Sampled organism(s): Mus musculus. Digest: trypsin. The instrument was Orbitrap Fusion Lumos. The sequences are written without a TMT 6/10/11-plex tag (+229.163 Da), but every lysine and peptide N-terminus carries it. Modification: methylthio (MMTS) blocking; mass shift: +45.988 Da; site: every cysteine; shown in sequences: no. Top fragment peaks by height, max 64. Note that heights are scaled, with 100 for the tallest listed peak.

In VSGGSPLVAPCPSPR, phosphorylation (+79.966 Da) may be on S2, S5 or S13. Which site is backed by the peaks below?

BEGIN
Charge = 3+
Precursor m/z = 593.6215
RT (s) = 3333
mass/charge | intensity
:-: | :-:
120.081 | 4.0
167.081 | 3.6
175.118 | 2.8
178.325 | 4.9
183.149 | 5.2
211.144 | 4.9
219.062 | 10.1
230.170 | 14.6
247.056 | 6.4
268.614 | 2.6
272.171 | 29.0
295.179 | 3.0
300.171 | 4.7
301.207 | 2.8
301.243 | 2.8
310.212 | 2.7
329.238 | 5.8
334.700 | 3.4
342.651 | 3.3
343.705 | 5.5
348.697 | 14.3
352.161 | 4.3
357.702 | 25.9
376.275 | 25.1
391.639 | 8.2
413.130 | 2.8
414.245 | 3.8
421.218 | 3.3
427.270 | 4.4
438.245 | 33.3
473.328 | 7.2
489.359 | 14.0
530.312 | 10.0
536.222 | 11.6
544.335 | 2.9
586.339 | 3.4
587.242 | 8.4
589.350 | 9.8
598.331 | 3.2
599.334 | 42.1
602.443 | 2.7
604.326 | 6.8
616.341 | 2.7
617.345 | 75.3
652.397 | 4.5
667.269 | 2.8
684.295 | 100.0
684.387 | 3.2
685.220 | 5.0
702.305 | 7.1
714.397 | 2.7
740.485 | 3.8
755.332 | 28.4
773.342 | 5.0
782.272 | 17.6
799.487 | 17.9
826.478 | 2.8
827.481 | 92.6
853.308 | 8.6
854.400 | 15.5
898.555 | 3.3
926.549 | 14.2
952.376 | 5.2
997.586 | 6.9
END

b5 at 617.345, y6 at 782.272 and b7 at 827.481 can be matched with the modification on S13, but not with it on S5. S13, not S2, is consistent with b5 at 617.345, y6 at 782.272 and b7 at 827.481. S13 bears the modification, and the peptide is VSGGSPLVAPCPS(+79.97)PR.

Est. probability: 99%
Annotation: 175.12 [y1], 183.15 [internal PL-CO], 211.14 [internal PL], 219.06 [internal PC-CO], 230.17 [intact tag], 247.06 [internal PC], 268.61 [y4++], 272.17 [y2], 301.24 [a1], 310.21 [internal PLV], 329.24 [b1], 342.65 [y6-H3PO4++], 391.64 [y6++], 438.25 [y4-H3PO4], 530.31 [b4], 536.22 [y4], 587.24 [y5-H3PO4], 589.35 [a5], 599.33 [b5-H2O], 617.35 [b5], 684.30 [y6-H3PO4], 685.22 [y5], 714.40 [b6], 755.33 [y7-H3PO4], 782.27 [y6], 799.49 [a7], 827.48 [b7], 853.31 [y7], 854.40 [y8-H3PO4], 898.56 [a8], 926.55 [b8], 952.38 [y8], 997.59 [b9]